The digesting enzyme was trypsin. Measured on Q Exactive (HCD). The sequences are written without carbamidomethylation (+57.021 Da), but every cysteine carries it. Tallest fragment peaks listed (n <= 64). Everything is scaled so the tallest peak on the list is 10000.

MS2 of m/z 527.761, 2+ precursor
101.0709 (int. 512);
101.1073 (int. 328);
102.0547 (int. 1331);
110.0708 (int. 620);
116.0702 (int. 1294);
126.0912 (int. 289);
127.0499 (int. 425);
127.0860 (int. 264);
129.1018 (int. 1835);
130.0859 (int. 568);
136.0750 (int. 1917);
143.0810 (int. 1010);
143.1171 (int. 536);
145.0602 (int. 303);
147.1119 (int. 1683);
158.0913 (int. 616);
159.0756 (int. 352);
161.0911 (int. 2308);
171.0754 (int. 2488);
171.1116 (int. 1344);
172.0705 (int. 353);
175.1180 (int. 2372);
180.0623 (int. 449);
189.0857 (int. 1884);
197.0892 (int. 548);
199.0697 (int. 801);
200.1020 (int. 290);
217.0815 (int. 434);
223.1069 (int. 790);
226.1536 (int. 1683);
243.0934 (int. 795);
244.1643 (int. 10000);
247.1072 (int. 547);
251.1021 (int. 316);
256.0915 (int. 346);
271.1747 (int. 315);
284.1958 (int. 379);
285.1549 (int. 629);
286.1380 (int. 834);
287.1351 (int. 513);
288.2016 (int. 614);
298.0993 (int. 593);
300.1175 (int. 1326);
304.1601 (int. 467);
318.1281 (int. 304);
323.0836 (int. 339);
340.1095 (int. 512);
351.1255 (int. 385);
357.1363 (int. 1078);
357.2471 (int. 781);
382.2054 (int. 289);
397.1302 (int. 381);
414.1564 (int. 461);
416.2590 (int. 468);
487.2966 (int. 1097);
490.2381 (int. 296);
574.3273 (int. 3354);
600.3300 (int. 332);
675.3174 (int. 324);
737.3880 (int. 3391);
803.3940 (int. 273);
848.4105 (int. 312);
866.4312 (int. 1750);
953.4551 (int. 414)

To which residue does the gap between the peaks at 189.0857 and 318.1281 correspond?
A gap of 129.0424 fits glutamate (E), residue mass 129.0426.

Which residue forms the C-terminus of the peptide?
R = arginine.

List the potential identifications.
TSEYSAQLR (confident)

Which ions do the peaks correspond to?
immonium Q 101.0709, immonium E 102.0547, immonium Y 136.0750, y1-NH3 158.0913, a2 161.0911, b2-H2O 171.0754, y1 175.1180, b2 189.0857, y2-NH3 271.1747, internal SAQ 287.1351, y2 288.2016, b3-H2O 300.1175, b3 318.1281, y3 416.2590, y4 487.2966, y5 574.3273, y6 737.3880, y7 866.4312, y8 953.4551

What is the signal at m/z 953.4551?
Assignment for m/z 953.4551: y8, i.e. the last 8 residues (SEYSAQLR), charge 1+.